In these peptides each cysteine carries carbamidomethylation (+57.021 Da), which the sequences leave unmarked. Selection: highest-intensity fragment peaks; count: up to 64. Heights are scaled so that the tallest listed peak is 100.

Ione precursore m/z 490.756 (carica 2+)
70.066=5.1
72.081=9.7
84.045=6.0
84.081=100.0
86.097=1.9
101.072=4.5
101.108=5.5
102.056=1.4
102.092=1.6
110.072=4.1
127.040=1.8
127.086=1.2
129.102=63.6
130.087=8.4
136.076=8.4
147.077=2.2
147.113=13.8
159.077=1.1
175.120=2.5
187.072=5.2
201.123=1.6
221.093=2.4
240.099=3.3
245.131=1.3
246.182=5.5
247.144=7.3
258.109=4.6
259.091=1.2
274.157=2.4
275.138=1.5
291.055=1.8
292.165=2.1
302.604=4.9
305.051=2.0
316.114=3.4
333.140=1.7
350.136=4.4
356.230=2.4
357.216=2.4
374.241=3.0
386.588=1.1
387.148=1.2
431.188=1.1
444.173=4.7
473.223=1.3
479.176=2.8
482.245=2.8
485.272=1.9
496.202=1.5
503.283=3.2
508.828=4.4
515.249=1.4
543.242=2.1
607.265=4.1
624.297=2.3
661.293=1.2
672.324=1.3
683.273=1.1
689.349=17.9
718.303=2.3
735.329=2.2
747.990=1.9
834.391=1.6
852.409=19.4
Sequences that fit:
#1 KYGEEQVK (99%)
Modifications: none; Elemental formula: C43H69N11O15; Theoretical neutral mass: 979.4975 Da; Backbone bonds with an ion: 6 of 7; Observed mass: 979.497 Da; Order taken from the database: G3-E4
Peak identities:
* 72.081 = immonium V
* 84.045 = immonium E-H2O
* 84.081 = immonium K-NH3
* 101.072 = immonium Q
* 101.108 = a1
* 102.056 = immonium E
* 129.102 = y1-H2O
* 130.087 = y1-NH3
* 136.076 = immonium Y
* 147.113 = y1
* 246.182 = y2
* 274.157 = b2-H2O
* 275.138 = b2-NH3
* 292.165 = b2
* 316.114 = GEE internal
* 350.136 = YGE internal
* 356.230 = y3-H2O
* 357.216 = y3-NH3
* 374.241 = y3
* 387.148 = EEQ internal
* 444.173 = GEEQ internal
* 479.176 = YGEE internal
* 482.245 = p-NH3++
* 485.272 = y4-H2O
* 503.283 = y4
* 607.265 = b5
* 672.324 = y6-NH3
* 689.349 = y6
* 718.303 = b6-NH3
* 735.329 = b6
* 834.391 = b7
* 852.409 = y7

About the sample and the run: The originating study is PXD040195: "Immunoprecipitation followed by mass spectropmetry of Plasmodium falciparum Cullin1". The biological material was derived from Plasmodium falciparum 3D7. Sample details: material: parasite lysate (asexual erythrocytic stages); genotype: PfCullin-1 GFP knock-in; treatment: GFP-Trap immunoprecipitation; time: asynchronous culture; medium: RPMI 1640-albumax with human erythrocytes; extract: GFP-Trap eluate, in-gel tryptic digest. Digested with trypsin. Spectra were recorded on Q Exactive HF using HCD fragmentation.